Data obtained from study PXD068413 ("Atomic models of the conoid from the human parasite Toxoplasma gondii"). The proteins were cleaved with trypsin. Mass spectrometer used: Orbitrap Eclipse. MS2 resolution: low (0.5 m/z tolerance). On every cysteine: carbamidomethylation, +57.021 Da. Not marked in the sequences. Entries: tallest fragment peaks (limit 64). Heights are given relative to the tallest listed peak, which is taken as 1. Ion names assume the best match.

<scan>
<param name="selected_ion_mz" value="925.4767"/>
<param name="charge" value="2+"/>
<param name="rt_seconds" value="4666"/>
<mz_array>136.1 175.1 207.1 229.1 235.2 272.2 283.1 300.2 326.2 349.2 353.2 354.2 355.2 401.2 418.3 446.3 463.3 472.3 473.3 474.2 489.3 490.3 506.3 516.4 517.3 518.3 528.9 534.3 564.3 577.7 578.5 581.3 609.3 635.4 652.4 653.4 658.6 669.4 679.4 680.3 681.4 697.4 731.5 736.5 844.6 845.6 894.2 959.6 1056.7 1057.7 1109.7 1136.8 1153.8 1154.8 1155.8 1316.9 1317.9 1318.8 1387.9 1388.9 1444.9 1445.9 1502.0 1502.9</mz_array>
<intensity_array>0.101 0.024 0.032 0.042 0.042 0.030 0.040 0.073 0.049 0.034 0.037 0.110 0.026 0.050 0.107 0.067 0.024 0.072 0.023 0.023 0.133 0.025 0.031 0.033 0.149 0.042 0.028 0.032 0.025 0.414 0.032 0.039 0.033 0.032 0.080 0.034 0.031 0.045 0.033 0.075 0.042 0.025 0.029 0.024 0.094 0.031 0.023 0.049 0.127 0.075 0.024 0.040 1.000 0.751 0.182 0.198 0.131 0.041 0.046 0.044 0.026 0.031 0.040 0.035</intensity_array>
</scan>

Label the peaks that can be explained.
  1153.8 y11
  1154.8 y11 13C
  577.7 y11^2
  1316.9 y12
  517.3 b6-NH3
  1317.9 y12 13C
  1056.7 y10
  418.3 y4
  844.6 y8
  680.3 b7-NH3
  1057.7 y10 13C
  300.2 y3-NH3
  446.3 b5-NH3
  401.2 y4-NH3
  959.6 y9
  1387.9 y13
  669.4 a7
  1388.9 y13 13C
  235.2 b2
  518.3 b6-NH3 13C
  681.4 b7-NH3 13C
  1502.0 y15
  1136.8 y11-NH3
  1502.9 y15 13C
  349.2 b3
  679.4 b7-H2O
  516.4 b6-H2O
  207.1 a2
  534.3 b6
  845.6 y8 13C
  506.3 a6
  731.5 y7
  528.9 y10^2
  1444.9 y14
  697.4 b7
  175.1 y1
  463.3 b5

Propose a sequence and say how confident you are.
YANGGAYPPDLSLITAAR 99%